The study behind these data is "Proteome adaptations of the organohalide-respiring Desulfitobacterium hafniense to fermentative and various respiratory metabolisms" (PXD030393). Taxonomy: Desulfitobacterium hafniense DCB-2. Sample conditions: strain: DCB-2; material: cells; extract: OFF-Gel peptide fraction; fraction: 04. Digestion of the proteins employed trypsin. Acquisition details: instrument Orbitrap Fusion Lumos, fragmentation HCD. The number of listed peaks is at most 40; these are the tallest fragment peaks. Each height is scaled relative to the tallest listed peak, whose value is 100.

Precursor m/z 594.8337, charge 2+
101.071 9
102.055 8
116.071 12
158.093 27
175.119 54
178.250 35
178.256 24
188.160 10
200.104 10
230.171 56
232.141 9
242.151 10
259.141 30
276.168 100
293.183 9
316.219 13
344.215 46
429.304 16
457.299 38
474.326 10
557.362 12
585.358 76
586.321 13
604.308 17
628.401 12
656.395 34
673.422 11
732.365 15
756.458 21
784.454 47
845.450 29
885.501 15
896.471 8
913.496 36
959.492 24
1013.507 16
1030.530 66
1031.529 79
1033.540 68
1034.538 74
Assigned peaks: 175.119 -> y1; 276.168 -> y2; 604.308 -> y5; 732.365 -> y6; 845.450 -> y7; 344.215 -> b1; 457.299 -> b2; 585.358 -> b3; 656.395 -> b4; 784.454 -> b5; 913.496 -> b6; 158.093 -> y1-17; 259.141 -> y2-17; 896.471 -> b6-17; 316.219 -> a1; 429.304 -> a2; 557.362 -> a3; 628.401 -> a4; 756.458 -> a5; 885.501 -> a6; 586.321 -> precursor-17^2; 200.104 -> QA internal; 242.151 -> LQ internal; 101.071 -> imm(Q); 102.055 -> imm(E); 230.171 -> whole tag
First choice: [+229.1629]-NLQAQETR (prob. 99%)
Mods: a TMT 6/10/11-plex tag on the N-terminus; Elemental formula: C46[13C]4H86N15[15N]O17; Matched intensity: 63%; Cleavages seen: 7 of 7; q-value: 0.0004; From protein: DUF4349 domain-containing protein (Dhaf_2837, B8FXE2); Residues: 307-314; Species: Desulfitobacterium hafniense; Measured neutral mass: 1187.653 Da; Residues the ladder does not order: none